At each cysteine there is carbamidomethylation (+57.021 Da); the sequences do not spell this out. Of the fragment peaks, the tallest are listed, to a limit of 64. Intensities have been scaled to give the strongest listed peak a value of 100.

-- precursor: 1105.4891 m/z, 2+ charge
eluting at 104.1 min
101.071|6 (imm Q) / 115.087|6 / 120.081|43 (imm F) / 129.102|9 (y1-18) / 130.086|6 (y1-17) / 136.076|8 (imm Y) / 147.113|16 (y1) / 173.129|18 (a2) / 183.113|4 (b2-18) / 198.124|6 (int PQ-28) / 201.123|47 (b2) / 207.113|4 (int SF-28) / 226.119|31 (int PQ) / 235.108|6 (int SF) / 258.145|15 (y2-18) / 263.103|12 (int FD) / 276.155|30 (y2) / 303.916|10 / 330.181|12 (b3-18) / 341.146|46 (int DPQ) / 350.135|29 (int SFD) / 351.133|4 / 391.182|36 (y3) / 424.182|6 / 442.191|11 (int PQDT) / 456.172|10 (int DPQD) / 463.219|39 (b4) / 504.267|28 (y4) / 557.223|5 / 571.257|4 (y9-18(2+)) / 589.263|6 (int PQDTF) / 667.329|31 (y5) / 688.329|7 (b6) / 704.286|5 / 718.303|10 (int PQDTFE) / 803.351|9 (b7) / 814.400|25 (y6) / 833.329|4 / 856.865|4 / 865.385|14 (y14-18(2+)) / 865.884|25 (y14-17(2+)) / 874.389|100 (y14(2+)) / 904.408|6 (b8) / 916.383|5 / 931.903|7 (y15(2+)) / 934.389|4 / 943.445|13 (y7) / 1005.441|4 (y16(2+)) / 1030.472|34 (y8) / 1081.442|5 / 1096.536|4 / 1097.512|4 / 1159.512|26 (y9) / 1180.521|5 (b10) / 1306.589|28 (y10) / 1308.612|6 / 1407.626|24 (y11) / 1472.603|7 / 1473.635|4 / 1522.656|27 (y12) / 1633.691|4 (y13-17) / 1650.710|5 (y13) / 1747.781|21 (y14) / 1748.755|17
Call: ISFDPQDTFESEFYLDEK
Confidence: fairly confident
Mods: none; Calculated mass: 2208.9739 Da; Precursor neutral mass: 2208.964 Da

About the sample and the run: Sample organism: Mus musculus. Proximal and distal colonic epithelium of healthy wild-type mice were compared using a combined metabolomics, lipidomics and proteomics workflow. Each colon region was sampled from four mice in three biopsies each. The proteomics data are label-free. Sample details: genotype: wild type; health: healthy. Proteolytic enzyme: trypsin. Spectra from Q Exactive HF-X, fragmentation method HCD.